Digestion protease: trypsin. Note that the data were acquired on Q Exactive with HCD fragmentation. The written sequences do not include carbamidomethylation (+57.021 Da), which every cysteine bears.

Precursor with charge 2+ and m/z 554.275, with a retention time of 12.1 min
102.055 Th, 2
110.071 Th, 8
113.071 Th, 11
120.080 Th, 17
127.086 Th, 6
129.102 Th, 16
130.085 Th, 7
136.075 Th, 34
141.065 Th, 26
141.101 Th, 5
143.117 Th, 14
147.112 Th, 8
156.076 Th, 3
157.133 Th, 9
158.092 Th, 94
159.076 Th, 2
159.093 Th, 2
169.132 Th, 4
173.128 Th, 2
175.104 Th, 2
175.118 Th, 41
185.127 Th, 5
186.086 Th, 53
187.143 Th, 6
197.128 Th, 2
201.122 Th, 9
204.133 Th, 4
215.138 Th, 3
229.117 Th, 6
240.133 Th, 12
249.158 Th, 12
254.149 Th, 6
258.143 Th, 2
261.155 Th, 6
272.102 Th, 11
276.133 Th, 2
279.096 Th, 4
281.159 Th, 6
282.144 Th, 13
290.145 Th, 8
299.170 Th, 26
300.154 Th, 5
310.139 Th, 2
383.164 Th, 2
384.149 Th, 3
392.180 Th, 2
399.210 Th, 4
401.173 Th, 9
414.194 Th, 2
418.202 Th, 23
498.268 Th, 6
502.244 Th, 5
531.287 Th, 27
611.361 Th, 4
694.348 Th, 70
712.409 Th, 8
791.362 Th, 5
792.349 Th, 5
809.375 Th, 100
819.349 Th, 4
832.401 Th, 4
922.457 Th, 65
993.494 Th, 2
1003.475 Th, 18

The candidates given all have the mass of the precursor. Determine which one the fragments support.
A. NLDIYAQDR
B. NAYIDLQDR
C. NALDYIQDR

It is C, NALDYIQDR. Matching the b and y ions to the spectrum gives 4 for A, 7 for B and 11 for C.

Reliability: very strong, 99%
Fragment assignments:
m/z 136.075: imm. Y
m/z 157.133: internal-AL-CO
m/z 158.092: a2
m/z 159.093: a2 13C
m/z 175.118: y1
m/z 185.127: internal-AL
m/z 186.086: b2
m/z 201.122: internal-LD-CO
m/z 229.117: internal-LD
m/z 279.096: internal-DY
m/z 281.159: b3-H2O
m/z 282.144: b3-NH3
m/z 290.145: y2
m/z 299.170: b3
m/z 300.154: internal-ALD
m/z 392.180: internal-LDY
m/z 401.173: y3-NH3
m/z 414.194: b4
m/z 418.202: y3
m/z 531.287: y4
m/z 694.348: y5
m/z 791.362: y6-H2O
m/z 792.349: y6-NH3
m/z 809.375: y6
m/z 922.457: y7
m/z 993.494: y8